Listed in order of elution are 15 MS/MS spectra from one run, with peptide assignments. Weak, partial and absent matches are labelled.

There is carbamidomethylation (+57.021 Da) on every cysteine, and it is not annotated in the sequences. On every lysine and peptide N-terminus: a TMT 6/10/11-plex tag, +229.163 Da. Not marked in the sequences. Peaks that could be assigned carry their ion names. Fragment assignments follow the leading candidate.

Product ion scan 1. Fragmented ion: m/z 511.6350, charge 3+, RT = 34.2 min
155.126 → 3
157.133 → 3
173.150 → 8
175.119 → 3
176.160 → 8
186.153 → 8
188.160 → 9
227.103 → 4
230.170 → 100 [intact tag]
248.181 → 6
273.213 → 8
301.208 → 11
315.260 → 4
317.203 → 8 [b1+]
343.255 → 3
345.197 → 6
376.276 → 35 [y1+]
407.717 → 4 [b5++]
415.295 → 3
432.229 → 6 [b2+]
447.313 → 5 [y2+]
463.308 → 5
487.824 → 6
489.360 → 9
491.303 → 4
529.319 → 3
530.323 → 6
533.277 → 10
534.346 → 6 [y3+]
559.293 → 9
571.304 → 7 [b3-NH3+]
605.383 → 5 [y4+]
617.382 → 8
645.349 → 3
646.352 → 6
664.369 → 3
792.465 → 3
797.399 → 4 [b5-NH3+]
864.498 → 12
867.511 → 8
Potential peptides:
- SDRPELASAK with an M+1 precursor, probability 99%
Bonds covered: 7 of 9

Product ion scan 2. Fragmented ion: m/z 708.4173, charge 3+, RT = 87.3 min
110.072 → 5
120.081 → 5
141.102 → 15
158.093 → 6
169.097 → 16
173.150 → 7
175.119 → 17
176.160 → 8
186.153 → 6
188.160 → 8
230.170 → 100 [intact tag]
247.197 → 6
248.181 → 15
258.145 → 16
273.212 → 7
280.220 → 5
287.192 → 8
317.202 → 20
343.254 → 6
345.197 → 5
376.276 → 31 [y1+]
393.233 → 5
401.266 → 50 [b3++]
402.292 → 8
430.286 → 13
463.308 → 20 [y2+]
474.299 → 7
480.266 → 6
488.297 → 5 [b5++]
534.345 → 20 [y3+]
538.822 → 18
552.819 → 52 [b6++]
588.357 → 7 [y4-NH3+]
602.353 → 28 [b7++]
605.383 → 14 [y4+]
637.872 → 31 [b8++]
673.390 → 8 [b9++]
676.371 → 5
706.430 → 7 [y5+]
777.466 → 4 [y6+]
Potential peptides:
- KVDSSEVAAATAASK with an M+1 precursor, probability 99%
Bonds covered: 11 of 14

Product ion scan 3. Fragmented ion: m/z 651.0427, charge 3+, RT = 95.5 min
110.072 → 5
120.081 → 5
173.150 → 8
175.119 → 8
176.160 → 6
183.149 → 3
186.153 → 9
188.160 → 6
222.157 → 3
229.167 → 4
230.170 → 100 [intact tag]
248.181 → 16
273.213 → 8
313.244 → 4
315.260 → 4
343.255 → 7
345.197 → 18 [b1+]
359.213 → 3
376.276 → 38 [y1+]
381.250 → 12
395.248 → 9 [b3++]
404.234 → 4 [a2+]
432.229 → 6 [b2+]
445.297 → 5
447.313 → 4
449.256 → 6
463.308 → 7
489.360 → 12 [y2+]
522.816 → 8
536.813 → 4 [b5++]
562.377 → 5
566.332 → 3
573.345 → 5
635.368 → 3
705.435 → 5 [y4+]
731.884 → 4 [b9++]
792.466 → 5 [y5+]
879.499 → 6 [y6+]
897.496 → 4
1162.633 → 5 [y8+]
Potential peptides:
- DSKPWSSSEIK, probability 99%
Precursor mass error: +1.6 ppm; Bonds covered: 8 of 10

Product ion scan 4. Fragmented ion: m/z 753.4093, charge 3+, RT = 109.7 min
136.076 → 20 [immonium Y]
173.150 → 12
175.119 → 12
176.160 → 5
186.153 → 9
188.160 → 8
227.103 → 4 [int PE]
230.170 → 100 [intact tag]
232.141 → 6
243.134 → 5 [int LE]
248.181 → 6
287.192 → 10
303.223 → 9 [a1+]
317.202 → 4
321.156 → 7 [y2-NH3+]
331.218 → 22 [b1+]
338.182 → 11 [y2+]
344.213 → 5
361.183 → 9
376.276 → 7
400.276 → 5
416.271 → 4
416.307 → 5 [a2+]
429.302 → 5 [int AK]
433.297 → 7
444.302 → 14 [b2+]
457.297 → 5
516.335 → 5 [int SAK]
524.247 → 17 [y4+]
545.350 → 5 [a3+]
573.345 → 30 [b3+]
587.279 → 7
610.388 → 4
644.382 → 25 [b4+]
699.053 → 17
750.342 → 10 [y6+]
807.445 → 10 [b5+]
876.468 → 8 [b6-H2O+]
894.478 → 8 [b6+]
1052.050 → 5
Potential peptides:
- TLEAYSVSAKPEGERY, probability 99%
Precursor mass error: +2.9 ppm; Bonds covered: 9 of 15

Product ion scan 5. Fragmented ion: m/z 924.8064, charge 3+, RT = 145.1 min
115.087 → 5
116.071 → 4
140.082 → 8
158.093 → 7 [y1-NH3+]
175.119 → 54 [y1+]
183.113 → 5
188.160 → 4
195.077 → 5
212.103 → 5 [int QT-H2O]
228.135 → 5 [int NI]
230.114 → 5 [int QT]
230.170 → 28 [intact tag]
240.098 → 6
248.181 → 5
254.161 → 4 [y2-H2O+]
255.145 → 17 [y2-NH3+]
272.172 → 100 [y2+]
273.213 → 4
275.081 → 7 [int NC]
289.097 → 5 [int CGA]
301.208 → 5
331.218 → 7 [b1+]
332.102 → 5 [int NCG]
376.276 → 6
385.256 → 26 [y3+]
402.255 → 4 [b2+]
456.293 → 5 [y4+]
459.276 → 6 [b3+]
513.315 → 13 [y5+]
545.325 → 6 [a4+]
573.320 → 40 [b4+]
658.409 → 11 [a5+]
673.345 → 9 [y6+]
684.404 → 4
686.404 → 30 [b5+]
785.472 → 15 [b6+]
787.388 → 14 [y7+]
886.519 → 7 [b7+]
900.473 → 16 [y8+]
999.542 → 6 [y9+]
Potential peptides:
- TAGNIVTGDDNQTQQVINCGALPR with an M+1 precursor, probability 99%
Bonds covered: 16 of 23

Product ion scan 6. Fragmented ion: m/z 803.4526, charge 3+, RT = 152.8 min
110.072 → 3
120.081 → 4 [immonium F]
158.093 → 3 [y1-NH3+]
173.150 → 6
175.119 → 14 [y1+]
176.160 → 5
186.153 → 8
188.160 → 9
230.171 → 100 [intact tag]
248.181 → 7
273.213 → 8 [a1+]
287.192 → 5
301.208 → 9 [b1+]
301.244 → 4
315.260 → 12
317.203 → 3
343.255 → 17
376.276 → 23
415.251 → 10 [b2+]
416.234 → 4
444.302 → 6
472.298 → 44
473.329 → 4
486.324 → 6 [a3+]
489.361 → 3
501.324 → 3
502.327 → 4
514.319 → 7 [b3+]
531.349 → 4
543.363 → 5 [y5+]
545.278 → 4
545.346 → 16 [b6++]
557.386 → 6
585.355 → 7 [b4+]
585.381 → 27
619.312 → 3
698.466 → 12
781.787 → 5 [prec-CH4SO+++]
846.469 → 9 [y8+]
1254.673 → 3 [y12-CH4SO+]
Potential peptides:
- ANVAFKPLM[Oxidation]DSSEAVVVR with an M+1 precursor, probability 85%
Bonds covered: 8 of 17

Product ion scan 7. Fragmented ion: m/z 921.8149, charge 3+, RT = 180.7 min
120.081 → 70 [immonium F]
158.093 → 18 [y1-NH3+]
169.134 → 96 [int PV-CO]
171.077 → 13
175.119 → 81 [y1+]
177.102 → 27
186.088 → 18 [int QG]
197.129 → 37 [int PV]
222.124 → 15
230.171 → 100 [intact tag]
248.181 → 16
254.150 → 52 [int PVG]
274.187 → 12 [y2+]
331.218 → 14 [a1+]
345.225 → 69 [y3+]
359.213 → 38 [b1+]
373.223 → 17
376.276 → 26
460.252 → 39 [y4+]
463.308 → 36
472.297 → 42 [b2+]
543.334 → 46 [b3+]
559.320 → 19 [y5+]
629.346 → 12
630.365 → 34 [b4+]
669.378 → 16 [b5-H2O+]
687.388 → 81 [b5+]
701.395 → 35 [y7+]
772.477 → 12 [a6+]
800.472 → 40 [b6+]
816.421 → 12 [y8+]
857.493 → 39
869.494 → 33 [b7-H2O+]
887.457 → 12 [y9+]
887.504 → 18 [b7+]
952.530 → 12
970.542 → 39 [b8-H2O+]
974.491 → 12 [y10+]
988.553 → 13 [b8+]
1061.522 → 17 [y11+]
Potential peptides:
- ELASGLSTPVGFQGGASSADAAVDAVR with an M+1 precursor, probability 99%
Bonds covered: 18 of 26

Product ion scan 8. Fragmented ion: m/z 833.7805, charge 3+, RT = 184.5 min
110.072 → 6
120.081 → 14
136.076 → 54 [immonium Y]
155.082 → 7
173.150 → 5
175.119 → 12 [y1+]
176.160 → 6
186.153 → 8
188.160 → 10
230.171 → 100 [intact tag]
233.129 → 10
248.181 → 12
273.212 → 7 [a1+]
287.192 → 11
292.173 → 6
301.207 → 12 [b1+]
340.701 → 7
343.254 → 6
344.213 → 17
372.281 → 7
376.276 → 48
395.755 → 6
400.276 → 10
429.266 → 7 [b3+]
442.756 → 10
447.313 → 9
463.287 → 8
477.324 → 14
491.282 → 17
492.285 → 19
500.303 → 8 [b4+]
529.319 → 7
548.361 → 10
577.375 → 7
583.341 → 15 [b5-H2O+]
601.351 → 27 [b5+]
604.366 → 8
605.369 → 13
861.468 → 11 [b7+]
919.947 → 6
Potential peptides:
- AAGATPYYIPGGGSNALGALGYAR with an M+2 precursor, probability 75%

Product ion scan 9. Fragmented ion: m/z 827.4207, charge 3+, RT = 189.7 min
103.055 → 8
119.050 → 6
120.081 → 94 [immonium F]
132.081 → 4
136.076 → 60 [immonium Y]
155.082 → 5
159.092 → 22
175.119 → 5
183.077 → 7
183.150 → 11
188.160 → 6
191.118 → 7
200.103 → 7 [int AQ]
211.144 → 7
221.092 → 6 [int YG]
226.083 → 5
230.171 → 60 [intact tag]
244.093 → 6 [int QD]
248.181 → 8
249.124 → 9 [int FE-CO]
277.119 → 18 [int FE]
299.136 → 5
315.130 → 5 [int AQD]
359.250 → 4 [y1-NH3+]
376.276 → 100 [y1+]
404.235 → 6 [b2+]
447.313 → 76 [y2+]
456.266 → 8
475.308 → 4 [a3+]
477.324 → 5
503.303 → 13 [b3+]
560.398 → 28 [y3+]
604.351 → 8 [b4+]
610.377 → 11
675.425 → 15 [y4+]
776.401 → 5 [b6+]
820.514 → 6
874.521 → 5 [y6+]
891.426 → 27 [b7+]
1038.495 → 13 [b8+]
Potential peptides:
- SSVTGDDFYGAFEAQDLAK with an M+1 precursor, probability 99%
Bonds covered: 11 of 18

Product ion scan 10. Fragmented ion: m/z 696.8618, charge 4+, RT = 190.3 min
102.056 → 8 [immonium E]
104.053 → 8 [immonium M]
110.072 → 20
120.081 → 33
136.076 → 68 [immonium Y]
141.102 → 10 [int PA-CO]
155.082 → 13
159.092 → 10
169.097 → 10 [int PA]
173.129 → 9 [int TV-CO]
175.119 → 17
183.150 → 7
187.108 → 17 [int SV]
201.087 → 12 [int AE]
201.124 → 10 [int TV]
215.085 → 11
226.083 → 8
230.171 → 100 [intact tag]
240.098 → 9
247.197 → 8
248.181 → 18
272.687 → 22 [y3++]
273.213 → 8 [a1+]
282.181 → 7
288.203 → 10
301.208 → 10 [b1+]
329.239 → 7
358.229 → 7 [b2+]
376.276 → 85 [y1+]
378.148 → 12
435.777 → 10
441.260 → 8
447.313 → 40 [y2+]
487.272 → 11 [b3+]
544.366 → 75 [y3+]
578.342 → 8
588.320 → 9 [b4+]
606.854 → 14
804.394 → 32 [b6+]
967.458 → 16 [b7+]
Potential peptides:
- AGETSEYMTVISVAEQANEPAK with an M+1 precursor, probability 90%
Bonds covered: 9 of 21

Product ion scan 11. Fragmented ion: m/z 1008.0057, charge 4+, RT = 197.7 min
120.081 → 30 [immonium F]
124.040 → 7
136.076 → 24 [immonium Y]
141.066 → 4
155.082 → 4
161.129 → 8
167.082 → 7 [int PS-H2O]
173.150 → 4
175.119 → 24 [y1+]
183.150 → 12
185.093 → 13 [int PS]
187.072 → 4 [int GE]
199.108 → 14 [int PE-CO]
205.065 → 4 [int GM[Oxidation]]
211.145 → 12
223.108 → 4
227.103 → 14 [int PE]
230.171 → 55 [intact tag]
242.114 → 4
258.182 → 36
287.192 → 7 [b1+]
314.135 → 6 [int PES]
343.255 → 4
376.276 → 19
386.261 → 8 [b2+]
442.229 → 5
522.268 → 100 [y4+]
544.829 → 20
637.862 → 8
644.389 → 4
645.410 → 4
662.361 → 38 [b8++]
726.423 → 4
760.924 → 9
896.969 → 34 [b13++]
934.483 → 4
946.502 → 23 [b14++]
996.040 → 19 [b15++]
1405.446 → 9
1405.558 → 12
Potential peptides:
- GVSFGCEKPVSGEVVFTTGM[Oxidation]VGYPESLTDPSYR with an M+2 precursor, probability 90%
Bonds covered: 8 of 32

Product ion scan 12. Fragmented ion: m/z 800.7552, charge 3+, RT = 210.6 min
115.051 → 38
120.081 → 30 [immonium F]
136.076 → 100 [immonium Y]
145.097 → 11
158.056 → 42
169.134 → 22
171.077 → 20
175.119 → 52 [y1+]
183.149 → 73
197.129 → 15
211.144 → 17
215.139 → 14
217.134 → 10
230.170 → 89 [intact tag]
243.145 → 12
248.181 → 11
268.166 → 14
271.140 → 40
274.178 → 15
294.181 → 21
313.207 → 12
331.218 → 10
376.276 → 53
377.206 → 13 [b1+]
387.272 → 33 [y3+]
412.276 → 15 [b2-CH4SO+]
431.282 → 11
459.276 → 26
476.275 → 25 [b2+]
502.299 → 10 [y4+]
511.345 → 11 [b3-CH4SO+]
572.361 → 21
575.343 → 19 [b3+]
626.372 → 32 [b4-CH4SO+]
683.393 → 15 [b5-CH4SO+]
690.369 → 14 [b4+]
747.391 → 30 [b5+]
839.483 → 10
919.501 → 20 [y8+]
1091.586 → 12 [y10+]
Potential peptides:
- M[Oxidation]VVDGYTSPITAGNFVDLVR with an M+1 precursor, probability 99%
Bonds covered: 10 of 19

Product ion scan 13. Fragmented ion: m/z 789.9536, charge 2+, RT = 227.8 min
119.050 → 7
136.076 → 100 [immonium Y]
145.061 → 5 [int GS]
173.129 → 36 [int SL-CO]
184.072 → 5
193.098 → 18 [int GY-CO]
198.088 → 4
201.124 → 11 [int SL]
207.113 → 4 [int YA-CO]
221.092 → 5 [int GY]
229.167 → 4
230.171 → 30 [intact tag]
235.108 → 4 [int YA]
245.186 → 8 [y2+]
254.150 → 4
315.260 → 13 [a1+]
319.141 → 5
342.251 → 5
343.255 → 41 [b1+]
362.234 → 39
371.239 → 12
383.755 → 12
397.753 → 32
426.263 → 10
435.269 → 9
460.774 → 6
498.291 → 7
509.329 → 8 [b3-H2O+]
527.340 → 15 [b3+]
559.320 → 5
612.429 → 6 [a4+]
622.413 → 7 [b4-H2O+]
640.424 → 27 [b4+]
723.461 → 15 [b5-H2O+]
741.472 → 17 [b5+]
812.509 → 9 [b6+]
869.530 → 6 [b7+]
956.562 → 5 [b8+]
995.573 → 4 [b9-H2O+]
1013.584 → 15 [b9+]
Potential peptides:
- LPSLTAGSGYASLL, probability 99%
Precursor mass error: +3.7 ppm; Bonds covered: 9 of 13

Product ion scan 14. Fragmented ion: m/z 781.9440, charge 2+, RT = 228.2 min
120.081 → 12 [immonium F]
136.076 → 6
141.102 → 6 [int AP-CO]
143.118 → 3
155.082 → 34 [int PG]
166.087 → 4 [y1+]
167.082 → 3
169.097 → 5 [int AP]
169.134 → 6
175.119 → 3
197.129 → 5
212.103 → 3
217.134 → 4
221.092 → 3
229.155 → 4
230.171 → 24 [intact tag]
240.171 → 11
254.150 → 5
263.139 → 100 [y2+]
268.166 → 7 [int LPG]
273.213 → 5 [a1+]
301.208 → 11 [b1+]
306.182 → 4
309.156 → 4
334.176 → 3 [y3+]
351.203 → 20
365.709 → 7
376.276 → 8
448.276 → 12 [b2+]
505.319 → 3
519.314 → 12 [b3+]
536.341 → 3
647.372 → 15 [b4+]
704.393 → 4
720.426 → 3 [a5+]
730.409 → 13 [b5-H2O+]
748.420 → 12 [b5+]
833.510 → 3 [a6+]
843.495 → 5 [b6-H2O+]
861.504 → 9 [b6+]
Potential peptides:
- AFAQTLPGITAPF, probability 99%
Precursor mass error: +1.7 ppm; Bonds covered: 9 of 12

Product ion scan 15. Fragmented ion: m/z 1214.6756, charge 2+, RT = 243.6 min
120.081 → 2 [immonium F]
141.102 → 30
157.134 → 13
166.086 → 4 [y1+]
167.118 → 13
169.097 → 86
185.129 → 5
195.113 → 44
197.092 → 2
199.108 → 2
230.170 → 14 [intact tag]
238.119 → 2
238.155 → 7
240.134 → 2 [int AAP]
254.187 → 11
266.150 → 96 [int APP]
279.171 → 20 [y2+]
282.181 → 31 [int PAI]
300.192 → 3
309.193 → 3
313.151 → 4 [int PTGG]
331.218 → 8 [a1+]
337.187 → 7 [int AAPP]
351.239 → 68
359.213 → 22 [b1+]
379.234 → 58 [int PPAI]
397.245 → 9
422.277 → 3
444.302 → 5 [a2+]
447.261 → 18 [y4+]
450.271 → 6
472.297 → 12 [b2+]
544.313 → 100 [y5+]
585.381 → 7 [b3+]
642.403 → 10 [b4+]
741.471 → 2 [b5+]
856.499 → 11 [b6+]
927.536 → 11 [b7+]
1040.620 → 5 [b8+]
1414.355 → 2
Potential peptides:
- EILGVDALYPTGGLGGAAPPAIF, probability 50%
- ELLGVDALYPTGGLGGAAPPAIF, probability 50%

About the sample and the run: organism=Emiliania huxleyi. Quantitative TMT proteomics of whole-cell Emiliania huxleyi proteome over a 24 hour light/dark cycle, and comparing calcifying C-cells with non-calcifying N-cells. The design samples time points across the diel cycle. Protein digestion was performed with trypsin. Setup: Q Exactive HF, HCD.